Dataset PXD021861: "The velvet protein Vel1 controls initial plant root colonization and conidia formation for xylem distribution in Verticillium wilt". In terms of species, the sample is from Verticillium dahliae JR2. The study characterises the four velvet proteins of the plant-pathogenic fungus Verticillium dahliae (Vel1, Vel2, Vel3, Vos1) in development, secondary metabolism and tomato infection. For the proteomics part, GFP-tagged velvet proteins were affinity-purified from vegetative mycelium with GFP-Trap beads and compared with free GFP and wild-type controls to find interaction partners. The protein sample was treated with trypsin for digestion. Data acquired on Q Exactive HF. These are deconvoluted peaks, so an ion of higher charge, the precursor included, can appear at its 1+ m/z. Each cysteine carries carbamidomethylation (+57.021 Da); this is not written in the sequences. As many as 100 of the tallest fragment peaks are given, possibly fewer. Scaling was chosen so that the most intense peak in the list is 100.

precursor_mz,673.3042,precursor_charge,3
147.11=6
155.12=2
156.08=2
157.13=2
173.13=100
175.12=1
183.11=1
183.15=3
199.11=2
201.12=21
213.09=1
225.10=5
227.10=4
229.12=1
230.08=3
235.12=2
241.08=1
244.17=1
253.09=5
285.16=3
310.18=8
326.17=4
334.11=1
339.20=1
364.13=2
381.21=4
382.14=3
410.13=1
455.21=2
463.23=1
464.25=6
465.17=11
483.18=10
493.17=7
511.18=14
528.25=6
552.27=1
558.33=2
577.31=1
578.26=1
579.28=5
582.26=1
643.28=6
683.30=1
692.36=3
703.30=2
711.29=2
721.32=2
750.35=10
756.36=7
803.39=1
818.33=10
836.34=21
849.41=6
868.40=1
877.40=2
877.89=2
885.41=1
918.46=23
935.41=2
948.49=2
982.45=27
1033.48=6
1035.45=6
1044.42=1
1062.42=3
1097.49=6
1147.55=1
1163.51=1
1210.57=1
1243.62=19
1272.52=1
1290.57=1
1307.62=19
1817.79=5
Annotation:
147.11 → y1 +K
310.18 → y2 +Y
381.21 → y3 +A
528.25 → y4 +M(ox)
643.28 → y5 +D
756.36 → y6 +I
885.41 → y7 +E
982.45 → y8 +P
1097.49 → y9 +D
1210.57 → y10 +L
1307.62 → y11 +P
1817.79 → y15
201.12 → b2 +TV
711.29 → b6
464.25 → y4-64
579.28 → y5-64
692.36 → y6-64
918.46 → y8-64
1033.48 → y9-64
1243.62 → y11-64
183.11 → b2-18
173.13 → a2
683.30 → a6
199.11 → internal-PE-28
213.09 → internal-DP
225.10 → internal-DH-28
227.10 → internal-PE
229.12 → internal-VE
235.12 → internal-HP
253.09 → internal-DH
326.17 → internal-PLD
334.11 → internal-DM(ox)A
364.13 → internal-EDH-18
382.14 → internal-EDH
455.21 → internal-LDPE
463.23 → internal-DHPL
511.18 → internal-EEDH
552.27 → internal-PLDPE
Proposed peptide: TVEEDHPLDPEIDM(ox)AYK (confident)
Mods: oxidation on M14; Formula: C87H132N20O33S; Theoretical neutral mass: 2016.8986 Da; Precursor mass error: -3.9 ppm; Intensity explained: 71%; Protein: Plasma membrane ATPase (BJF96_g5017, A0A2J8C3N6); Position in protein: 488-504; Neutral mass: 2016.891 Da; Stretches of unproven order: T1-V2, E3-H6